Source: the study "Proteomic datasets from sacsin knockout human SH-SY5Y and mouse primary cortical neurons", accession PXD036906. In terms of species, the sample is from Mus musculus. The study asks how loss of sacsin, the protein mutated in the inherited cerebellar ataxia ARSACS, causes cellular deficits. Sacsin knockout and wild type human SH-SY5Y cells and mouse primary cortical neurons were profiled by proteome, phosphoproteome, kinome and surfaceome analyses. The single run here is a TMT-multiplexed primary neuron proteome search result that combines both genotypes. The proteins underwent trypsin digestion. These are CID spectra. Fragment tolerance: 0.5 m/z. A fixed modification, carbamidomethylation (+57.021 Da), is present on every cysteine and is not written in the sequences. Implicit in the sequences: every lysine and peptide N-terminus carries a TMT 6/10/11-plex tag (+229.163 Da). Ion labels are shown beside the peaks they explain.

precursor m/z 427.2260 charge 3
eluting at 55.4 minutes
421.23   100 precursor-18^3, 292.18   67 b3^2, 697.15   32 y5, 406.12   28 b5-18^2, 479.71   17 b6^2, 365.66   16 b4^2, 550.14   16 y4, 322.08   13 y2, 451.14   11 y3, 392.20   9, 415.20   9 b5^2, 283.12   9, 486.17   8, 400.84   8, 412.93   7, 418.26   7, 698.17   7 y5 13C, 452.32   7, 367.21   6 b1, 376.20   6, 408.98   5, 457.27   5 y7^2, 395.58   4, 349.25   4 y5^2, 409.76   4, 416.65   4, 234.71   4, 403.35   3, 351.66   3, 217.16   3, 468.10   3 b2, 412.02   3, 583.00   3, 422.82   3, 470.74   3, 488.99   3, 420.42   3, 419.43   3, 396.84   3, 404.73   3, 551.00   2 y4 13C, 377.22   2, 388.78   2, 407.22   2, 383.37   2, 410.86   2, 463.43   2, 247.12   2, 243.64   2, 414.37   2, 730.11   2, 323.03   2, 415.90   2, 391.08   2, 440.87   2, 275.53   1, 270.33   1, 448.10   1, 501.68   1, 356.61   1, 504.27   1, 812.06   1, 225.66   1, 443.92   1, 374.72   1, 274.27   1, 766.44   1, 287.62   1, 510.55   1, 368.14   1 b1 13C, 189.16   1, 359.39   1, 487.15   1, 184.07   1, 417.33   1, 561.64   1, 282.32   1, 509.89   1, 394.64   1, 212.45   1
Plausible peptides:
1. HTN(deam)FVEFR (fairly high, 95%)
PTMs: deamidation on N3; Formula: C56[13C]4H87N14[15N]O16; Matched intensity: 66%; Protein match: AP-2 complex subunit sigma (Ap2s1, P62743); Position in protein: 46-53; Organism: Mus musculus; Precursor neutral mass: 1278.656 Da